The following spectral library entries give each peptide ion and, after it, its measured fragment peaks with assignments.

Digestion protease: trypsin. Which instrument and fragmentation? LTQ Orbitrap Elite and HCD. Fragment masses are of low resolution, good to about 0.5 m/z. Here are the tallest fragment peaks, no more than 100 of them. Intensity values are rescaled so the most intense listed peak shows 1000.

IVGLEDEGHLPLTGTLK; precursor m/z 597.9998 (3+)
147.10 <29> (y(1)+),
157.03 <32>,
159.09 <26>,
169.07 <28>,
173.06 <25>,
183.06 <28>,
185.15 <313> (a(2)+),
186.14 <51>,
201.16 <27>,
212.07 <26>,
213.11 <81> (b(2)+),
215.31 <46>,
227.18 <56>,
228.18 <33>,
229.10 <40>,
244.17 <36>,
255.14 <33>,
260.26 <42>,
261.50 <31>,
270.17 <36> (b(3)+),
319.12 <45>,
348.14 <27>,
355.18 <29>,
357.18 <49>,
358.17 <31>,
359.08 <53>,
381.21 <25>,
399.30 <33>,
407.74 <56>,
456.12 <29>,
461.52 <31>,
468.46 <26>,
471.56 <46>,
475.37 <38>,
482.25 <38>,
486.89 <106>,
487.71 <33>,
490.26 <30>,
496.14 <34>,
504.18 <28>,
511.14 <30>,
519.38 <59> (y(5)+),
522.10 <38>,
522.95 <33>,
544.40 <28>,
554.13 <31>,
579.35 <26>,
580.22 <50>,
582.52 <31>,
583.55 <84> (y(11)++),
585.48 <30>,
586.16 <33>,
587.30 <49>,
588.59 <44>,
590.10 <35>,
591.86 <111>,
626.19 <30>,
631.67 <27>,
638.49 <37>,
639.68 <41>,
647.35 <32>,
663.65 <39>,
680.46 <26>,
681.42 <36>,
691.26 <32>,
692.40 <44>,
693.46 <57>,
699.97 <31>,
705.67 <123> (y(13)++),
709.52 <50>,
710.58 <37>,
711.30 <49>,
712.36 <29>,
717.12 <31>,
720.27 <35>,
720.98 <36>,
729.43 <215> (y(7)+),
730.43 <45> (y(7)+ isotope),
738.40 <52>,
749.43 <29>,
762.26 <87> (y(14)++),
781.50 <41>,
782.64 <63>,
790.65 <1000> (y(15)++),
791.40 <270>,
793.99 <25>,
795.63 <50>,
796.64 <60>,
815.24 <56>,
835.52 <25>,
840.30 <238> (y(16)++),
842.60 <85> (y(8)+),
851.39 <72>,
852.47 <61>,
853.47 <28>,
897.16 <31>,
905.23 <27>,
940.49 <35>,
1036.67 <49> (y(10)+),
1037.54 <32> (y(10)+ isotope)
Chance of being right: 99%

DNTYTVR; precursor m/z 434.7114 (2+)
128.11 <31>,
129.11 <35>,
136.09 <131> (Imm-Y),
143.14 <86>,
157.10 <33> (y(1)-H2O+),
158.09 <34> (y(1)-NH3+),
170.06 <40>,
171.07 <25>,
173.18 <42>,
175.15 <345> (y(1)+),
176.13 <32>,
185.06 <226>,
195.06 <108>,
201.15 <43>,
202.10 <139> (a(2)+),
203.07 <26>,
212.11 <114> (b(2)-H2O+),
213.08 <178> (b(2)-NH3+),
214.15 <25>,
219.15 <50>,
226.12 <25>,
230.15 <340> (b(2)+),
231.11 <41>,
237.18 <74>,
241.22 <29>,
247.19 <56>,
250.11 <28>,
251.17 <25>,
252.10 <68>,
257.23 <53> (y(2)-NH3+),
260.56 <27>,
261.22 <34>,
265.18 <48>,
267.13 <35>,
268.13 <57>,
269.24 <43>,
270.11 <62>,
272.12 <30>,
274.24 <239> (y(2)+),
275.18 <30>,
282.75 <91>,
285.14 <62>,
286.12 <28>,
289.81 <99>,
295.20 <29>,
296.15 <75>,
303.20 <36> (a(3)+),
311.31 <213>,
313.17 <110> (b(3)-H2O+),
314.15 <63>,
329.27 <27>,
331.17 <114> (b(3)+),
332.33 <55>,
338.31 <30>,
345.83 <117>,
357.32 <30>,
358.26 <60> (y(3)-NH3+),
359.48 <36>,
360.37 <28>,
362.15 <26>,
368.20 <83>,
368.87 <172>,
373.33 <30>,
375.26 <1000> (y(3)+),
376.27 <135> (y(3)+ isotope),
377.54 <28>,
382.53 <26>,
385.32 <31>,
386.43 <38>,
387.44 <127>,
395.36 <29>,
399.46 <53>,
405.27 <44>,
408.43 <166>,
413.08 <37>,
416.57 <34>,
417.38 <262>,
425.63 <47>,
426.34 <77>,
431.20 <150>,
432.22 <39>,
449.15 <65>,
520.28 <55> (y(4)-H2O+),
521.27 <43>,
537.40 <34>,
538.32 <713> (y(4)+),
539.31 <181> (y(4)+ isotope),
564.31 <138>,
565.29 <36>,
578.29 <90> (b(5)-NH3+),
579.24 <35> (b(5)-NH3+ isotope),
595.34 <50> (b(5)+),
621.33 <84>,
622.35 <41>,
639.43 <707> (y(5)+),
640.40 <210> (y(5)+ isotope),
649.36 <55>,
736.39 <41> (y(6)-NH3+),
746.44 <55>,
763.39 <25>
Chance of being right: 99%